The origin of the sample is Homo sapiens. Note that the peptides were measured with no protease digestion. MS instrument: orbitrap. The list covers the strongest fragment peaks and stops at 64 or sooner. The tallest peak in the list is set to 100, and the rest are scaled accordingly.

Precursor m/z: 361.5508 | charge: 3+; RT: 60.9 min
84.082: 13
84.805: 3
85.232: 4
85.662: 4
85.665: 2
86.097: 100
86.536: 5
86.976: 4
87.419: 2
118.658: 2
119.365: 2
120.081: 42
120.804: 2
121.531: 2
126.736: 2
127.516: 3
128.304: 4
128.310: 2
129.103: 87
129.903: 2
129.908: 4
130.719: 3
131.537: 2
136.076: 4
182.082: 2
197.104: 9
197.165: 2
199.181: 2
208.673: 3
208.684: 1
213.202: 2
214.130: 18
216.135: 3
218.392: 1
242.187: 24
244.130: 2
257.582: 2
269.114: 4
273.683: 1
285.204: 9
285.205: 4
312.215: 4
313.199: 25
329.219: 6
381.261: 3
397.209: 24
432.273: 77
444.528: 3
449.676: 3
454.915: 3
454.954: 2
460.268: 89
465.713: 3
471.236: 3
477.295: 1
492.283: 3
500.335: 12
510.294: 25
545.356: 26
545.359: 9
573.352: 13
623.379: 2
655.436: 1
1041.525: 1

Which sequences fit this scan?
GRVFIIKSY
How sure: confident, 99%

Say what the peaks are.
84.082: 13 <K-NH3 immonium>
84.805: 3 <?>
85.232: 4 <?>
85.662: 4 <?>
85.665: 2 <?>
86.097: 100 <L/I immonium>
86.536: 5 <?>
86.976: 4 <?>
87.419: 2 <?>
118.658: 2 <?>
119.365: 2 <?>
120.081: 42 <F immonium>
120.804: 2 <?>
121.531: 2 <?>
126.736: 2 <?>
127.516: 3 <?>
128.304: 4 <?>
128.310: 2 <?>
129.103: 87 <?>
129.903: 2 <?>
129.908: 4 <?>
130.719: 3 <?>
131.537: 2 <?>
136.076: 4 <Y immonium>
182.082: 2 <y_1>
197.104: 9 <b_2-NH3>
197.165: 2 <?>
199.181: 2 <?>
208.673: 3 <?>
208.684: 1 <?>
213.202: 2 <?>
214.130: 18 <b_2>
216.135: 3 <int. KS>
218.392: 1 <?>
242.187: 24 <int. IK>
244.130: 2 <?>
257.582: 2 <?>
269.114: 4 <y_2>
273.683: 1 <?>
285.204: 9 <a_3>
285.205: 4 <?>
312.215: 4 <?>
313.199: 25 <b_3>
329.219: 6 <int. IKS>
381.261: 3 <?>
397.209: 24 <y_3>
432.273: 77 <a_4>
444.528: 3 <?>
449.676: 3 <?>
454.915: 3 <?>
454.954: 2 <?>
460.268: 89 <b_4>
465.713: 3 <?>
471.236: 3 <?>
477.295: 1 <?>
492.283: 3 <y_4-H2O>
500.335: 12 <?>
510.294: 25 <y_4>
545.356: 26 <a_5>
545.359: 9 <?>
573.352: 13 <b_5>
623.379: 2 <y_5>
655.436: 1 <?>
1041.525: 1 <?>

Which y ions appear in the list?
y1, y2, y3, y4 and y5.

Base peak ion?
m/z 86.097, ion L/I immonium, the immonium ion of leucine or isoleucine.

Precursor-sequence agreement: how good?
Calc. m/z 361.5501, error +2.0 ppm.